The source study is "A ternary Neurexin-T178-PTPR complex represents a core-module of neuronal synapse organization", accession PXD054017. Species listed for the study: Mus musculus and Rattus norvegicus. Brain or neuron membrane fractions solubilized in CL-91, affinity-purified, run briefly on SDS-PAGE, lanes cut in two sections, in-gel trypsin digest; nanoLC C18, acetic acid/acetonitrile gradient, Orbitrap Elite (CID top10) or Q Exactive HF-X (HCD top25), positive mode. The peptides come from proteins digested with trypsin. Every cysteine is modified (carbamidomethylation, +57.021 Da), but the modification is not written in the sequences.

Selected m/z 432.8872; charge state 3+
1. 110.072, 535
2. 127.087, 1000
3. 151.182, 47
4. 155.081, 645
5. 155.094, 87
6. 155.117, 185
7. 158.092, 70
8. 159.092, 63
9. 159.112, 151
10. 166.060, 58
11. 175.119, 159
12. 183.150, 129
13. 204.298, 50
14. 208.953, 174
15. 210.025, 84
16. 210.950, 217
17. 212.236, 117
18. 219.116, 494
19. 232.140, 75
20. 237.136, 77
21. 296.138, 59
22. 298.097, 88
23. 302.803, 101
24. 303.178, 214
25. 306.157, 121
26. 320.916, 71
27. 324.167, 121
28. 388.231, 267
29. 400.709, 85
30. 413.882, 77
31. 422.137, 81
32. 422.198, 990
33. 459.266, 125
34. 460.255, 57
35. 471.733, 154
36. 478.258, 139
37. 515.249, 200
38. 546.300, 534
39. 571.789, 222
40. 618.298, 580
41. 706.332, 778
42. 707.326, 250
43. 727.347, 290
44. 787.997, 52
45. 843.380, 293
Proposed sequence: GPISVHCSAGVGR
Certainty: high
Other candidates: none in contention
Chemical formula: C53H89N19O17S; Monoisotopic mass: 1295.6405 Da; Precursor mass error: -0.5 ppm; Bond coverage: 11 of 12; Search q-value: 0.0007; Neutral mass: 1295.640 Da; Peptide ends: one end was not made by the enzyme; Residues the ladder does not order: G10-V11
Peak identities:
175.119: y1+
232.140: y2+
388.231: y4+
459.266: y5+
546.300: y6+
706.332: y7+
843.380: y8+
422.198: y8++
471.733: y9++
515.249: y10++
571.789: y11++
413.882: y12+++
155.081: b2+
158.092: y1-NH3+
127.087: a2+
237.136: internal VH
298.097: internal HC
306.157: internal SVH-H2O
324.167: internal SVH
110.072: imm(H)